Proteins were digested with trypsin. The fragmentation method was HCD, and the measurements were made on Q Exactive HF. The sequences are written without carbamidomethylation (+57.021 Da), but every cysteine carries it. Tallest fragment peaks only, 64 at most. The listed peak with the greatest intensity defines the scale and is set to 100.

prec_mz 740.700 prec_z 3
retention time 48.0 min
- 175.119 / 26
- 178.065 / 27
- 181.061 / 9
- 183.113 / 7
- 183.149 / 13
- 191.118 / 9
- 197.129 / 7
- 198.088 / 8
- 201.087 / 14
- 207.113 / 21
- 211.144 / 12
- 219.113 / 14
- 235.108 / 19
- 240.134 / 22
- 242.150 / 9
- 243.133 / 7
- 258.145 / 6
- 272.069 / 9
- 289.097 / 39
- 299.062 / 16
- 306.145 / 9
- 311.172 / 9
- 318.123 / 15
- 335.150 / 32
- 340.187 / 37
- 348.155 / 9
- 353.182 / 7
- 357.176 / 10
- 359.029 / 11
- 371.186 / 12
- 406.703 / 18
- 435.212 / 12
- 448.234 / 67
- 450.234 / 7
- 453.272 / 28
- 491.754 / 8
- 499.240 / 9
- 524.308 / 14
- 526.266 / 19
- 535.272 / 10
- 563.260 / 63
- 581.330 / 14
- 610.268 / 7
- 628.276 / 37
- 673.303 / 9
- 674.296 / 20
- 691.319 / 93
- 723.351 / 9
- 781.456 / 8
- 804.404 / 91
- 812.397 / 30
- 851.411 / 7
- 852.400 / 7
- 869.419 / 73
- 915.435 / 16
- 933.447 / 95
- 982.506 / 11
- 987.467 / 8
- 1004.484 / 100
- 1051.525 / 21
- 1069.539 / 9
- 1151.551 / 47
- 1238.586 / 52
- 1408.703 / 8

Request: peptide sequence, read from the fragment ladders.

Neutral precursor mass: 2219.078 Da, from m/z 740.700 at charge 3+.

y ions in order from the C-terminus, measured from water plus a proton (19.018):
y1 175.119: +156.101 = R
y2 335.150: +160.031 = C(+57.02)
y3 448.234: +113.084 = L/I
y4 563.260: +115.026 = D
y5 691.319: +128.059 = Q
y6 804.404: +113.085 = L/I
y7 933.447: +129.043 = E
y8 1004.484: +71.037 = A
y9 1151.551: +147.067 = F
y10 1238.586: +87.035 = S
y12 1408.703: +170.117 = a gap that may be A + V, or G + L/I (this step gives no order)
The gap from the last y ion to the whole peptide (MH+) is 811.38, which corresponds to an open gap

b series, N-terminal residue first, counted from a proton (1.007):
b2 289.097: +288.090 = a gap that may be C(+57.02) + Q (this step gives no order)
b(n) 628.276: +339.179 = an open gap
b(n) 812.397: +184.121 = a gap that may be A + L/I (this step gives no order)
b(n) 869.419: +57.022 = G
b(n) 982.506: +113.087 = L/I
b(n) 1069.539: +87.033 = S

Result: [288.090][339.179][184.121]GLSFAELQDLCR, incomplete where a mass is shown. Mass does not tell L from I, so L stands for either.

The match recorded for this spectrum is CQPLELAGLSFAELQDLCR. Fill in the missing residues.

C[+57.0215]Q accounts for the 288.090 gap (calc. 288.089).
PLE accounts for the 339.179 gap (calc. 339.179).
LA accounts for the 184.121 gap (calc. 184.121).
Peptide mass: 2219.071 Da (calculated).

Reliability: firm, 99%
Fragment assignments: {"175.119": "y1", "183.149": "int. PL-CO", "191.118": "int. FA-CO", "201.087": "int. AE", "207.113": "int. SF-CO", "211.144": "int. PL", "219.113": "int. FA", "235.108": "int. SF", "240.134": "int. GLS-H2O", "242.150": "int. LQ", "243.133": "int. LE", "258.145": "int. GLS", "272.069": "b2-NH3", "289.097": "b2", "306.145": "int. SFA", "318.123": "y2-NH3", "335.150": "y2", "340.187": "int. PLE", "348.155": "int. FAE", "357.176": "int. LQD", "448.234": "y3", "453.272": "int. PLEL", "524.308": "int. PLELA", "563.260": "y4", "581.330": "int. PLELAG", "610.268": "b5-H2O", "628.276": "b5", "673.303": "y5-H2O", "674.296": "y5-NH3", "691.319": "y5", "723.351": "b6-H2O", "804.404": "y6", "812.397": "b7", "851.411": "b8-H2O", "852.400": "b8-NH3", "869.419": "b8", "915.435": "y7-H2O", "933.447": "y7", "982.506": "b9", "987.467": "y8-NH3", "1004.484": "y8", "1051.525": "b10-H2O", "1069.539": "b10", "1151.551": "y9", "1238.586": "y10", "1408.703": "y12"}